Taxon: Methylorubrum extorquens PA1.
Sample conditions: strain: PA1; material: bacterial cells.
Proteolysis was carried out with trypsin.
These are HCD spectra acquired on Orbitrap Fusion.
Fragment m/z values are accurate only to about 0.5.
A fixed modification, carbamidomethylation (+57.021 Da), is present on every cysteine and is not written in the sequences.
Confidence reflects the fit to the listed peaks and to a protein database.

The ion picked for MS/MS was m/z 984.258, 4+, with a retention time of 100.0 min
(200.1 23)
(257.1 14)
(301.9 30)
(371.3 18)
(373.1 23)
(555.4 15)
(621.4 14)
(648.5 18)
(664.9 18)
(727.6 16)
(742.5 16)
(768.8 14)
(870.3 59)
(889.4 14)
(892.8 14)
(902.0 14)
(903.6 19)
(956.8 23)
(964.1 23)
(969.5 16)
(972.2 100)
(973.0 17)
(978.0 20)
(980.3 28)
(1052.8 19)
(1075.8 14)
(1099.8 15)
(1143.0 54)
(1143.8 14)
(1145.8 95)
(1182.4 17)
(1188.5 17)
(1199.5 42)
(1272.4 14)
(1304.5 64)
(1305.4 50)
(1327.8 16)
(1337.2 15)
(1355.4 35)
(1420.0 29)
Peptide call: GLMAKPSGEIIETPIISNFKEGLDVLEYFNSTHGAR
ID confidence: 90%
Other contenders: -
Modifications: none; Theoretical neutral mass: 3932.9982 Da; Intensity explained: 26%; Taxon: Methylorubrum extorquens; Stretches of unproven order: G1-M3, K5-E12, P14-I15, S17-Y28, F29-R36
Annotated peaks: y8 (889.4); y20 2+ (1143.0); y21 2+ (1199.5); y23 2+ (1304.5); y24 3+ (903.6); b3 (301.9); b4 (373.1); b13 (1327.8); y7 or b8 (742.5)